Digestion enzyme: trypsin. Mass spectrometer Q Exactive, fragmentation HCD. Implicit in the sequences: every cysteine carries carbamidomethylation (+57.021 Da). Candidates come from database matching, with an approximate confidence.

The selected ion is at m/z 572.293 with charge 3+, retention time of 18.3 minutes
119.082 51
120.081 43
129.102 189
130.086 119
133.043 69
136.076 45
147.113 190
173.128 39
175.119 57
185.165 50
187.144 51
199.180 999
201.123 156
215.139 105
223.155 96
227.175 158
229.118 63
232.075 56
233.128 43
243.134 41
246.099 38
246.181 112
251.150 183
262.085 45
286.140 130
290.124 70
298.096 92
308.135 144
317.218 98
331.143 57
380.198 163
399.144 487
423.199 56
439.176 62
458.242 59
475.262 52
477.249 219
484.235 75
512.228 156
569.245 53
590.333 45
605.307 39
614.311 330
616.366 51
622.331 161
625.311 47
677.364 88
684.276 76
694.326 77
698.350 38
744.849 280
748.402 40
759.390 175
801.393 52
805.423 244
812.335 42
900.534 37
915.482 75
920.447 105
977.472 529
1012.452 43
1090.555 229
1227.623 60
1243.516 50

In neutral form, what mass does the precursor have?
1713.857 Da, found by subtracting 1.00728 from the m/z and multiplying the difference by 3.

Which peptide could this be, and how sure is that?
LITCHLGN[Deamidated]GASICAVK, firm

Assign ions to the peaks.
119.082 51 ?
120.081 43 ?
129.102 189 y1-H2O
130.086 119 y1-NH3
133.043 69 imm C(cam)
136.076 45 ?
147.113 190 y1
173.128 39 int(SI-CO)
175.119 57 ?
185.165 50 ?
187.144 51 int(IT-CO)
199.180 999 a2
201.123 156 int(SI)
215.139 105 int(IT)
223.155 96 int(HL-CO)
227.175 158 b2
229.118 63 ?
232.075 56 int(CA)
233.128 43 ?
243.134 41 ?
246.099 38 ?
246.181 112 y2
251.150 183 int(HL)
262.085 45 int(TC)
286.140 130 int(LGN[Deamidated])
290.124 70 ?
298.096 92 int(CH)
308.135 144 ?
317.218 98 y3
331.143 57 int(CAV)
380.198 163 ?
399.144 487 int(TCH)
423.199 56 int(HLGN[Deamidated])
439.176 62 ?
458.242 59 ?
475.262 52 ?
477.249 219 y4
484.235 75 b9(2+)
512.228 156 int(ITCH)
569.245 53 ?
590.333 45 y5
605.307 39 y12-H2O(2+)
614.311 330 y12(2+)
616.366 51 ?
622.331 161 ?
625.311 47 b5
677.364 88 y6
684.276 76 ?
694.326 77 y13(2+)
698.350 38 ?
744.849 280 y14(2+)
748.402 40 y7
759.390 175 ?
801.393 52 y15(2+)
805.423 244 y8
812.335 42 ?
900.534 37 ?
915.482 75 ?
920.447 105 y9
977.472 529 y10
1012.452 43 ?
1090.555 229 y11
1227.623 60 y12
1243.516 50 ?

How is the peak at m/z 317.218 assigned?
m/z 317.218 corresponds to y3, i.e. the last 3 residues (AVK), charge 1+.

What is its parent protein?
Acetate kinase (ackA, O52594, Acetivibrio thermocellus), residues 204 to 219.